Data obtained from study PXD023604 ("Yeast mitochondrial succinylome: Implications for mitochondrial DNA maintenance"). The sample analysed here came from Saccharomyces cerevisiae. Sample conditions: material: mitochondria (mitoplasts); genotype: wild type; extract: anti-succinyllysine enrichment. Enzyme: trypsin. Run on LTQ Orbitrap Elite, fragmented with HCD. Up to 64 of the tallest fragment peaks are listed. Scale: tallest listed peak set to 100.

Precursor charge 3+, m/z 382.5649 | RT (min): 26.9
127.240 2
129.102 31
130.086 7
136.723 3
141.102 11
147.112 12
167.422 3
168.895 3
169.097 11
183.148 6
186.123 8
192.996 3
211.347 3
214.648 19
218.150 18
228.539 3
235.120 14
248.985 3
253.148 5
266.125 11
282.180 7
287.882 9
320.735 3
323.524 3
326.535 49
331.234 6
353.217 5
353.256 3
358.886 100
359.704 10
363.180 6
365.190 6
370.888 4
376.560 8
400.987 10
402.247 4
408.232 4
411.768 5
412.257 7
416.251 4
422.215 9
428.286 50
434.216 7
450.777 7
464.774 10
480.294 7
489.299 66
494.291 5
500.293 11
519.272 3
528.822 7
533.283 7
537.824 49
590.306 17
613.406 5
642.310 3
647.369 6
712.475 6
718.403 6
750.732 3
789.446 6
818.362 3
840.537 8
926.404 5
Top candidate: APHQVGKPIAK
Probability correct: 99%
Molecular formula: C52H88N16O13
Explained intensity: 82%
Backbone bonds with an ion: 10 of 10
Protein's organism: Saccharomyces cerevisiae
Order taken from the database: none
Annotation:
ion	m/z
y(1) +K	147.112
y(2) +A	218.150
y(3) +I	331.234
y(4) +P	428.286
y(4)^2	214.648
y(6) +GK	613.406
y(7) +V	712.475
y(8) +Q	840.537
y(9)^2 +H	489.299
y(9)^3	326.535
y(10)^2 +P	537.824
y(10)^3	358.886
b(2) +AP	169.097
b(4) +HQ	434.216
b(5) +V	533.283
b(6) +G	590.306
b(7) +K	718.403
b(7)^2	359.704
b(8)^2 +P	408.232
b(9)^2 +I	464.774
b(10)^2 +A	500.293
y(1)-H2O	129.102
y(1)-NH3	130.086
y(8)-NH3^2	412.257
a(2)	141.102
precursor-H2O^3	376.560
internal-GK	186.123
internal-PH	235.120
internal-HQ	266.125
internal-PIA	282.180
internal-PHQ	363.180
internal-HQVG	422.215
internal-PHQVG	519.272
internal-PHQVGK	647.369